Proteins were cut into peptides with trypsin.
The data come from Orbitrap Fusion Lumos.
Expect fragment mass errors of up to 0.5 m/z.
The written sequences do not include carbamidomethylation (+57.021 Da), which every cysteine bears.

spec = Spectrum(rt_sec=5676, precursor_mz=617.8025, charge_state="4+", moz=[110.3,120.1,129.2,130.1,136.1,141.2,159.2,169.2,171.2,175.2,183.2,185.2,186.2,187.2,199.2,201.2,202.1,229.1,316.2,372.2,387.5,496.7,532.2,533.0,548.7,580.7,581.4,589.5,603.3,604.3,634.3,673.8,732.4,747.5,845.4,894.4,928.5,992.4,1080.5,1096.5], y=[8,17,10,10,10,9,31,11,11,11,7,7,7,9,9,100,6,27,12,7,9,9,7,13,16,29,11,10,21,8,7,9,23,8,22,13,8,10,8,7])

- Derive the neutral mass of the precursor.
  That works out to 2467.181 Da: (m/z − 1.00728) × 4.

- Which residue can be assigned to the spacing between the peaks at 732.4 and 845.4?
  The match is leucine or isoleucine (L/I): gap 113.0, residue mass 113.1.

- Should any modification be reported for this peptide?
  Yes, it bears oxidation on M13.

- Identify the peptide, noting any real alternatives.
  1) DIVYFHSLFWPAM(+15.99)LEGSHFR, high, 99%

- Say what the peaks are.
  - 175.2: y1
- 603.3: y5
- 732.4: y6
- 845.4: y7
- 992.4: y8
- 496.7: y8^2+
- 532.2: y9^2+
- 580.7: y10^2+
- 673.8: y11^2+
- 229.1: b2
- 201.2: a2
- 747.5: y12^2+ or y18^3+
- 120.1: imm(F)
- 136.1: imm(Y)
- 159.2: imm(W)
- 604.3: y5 13C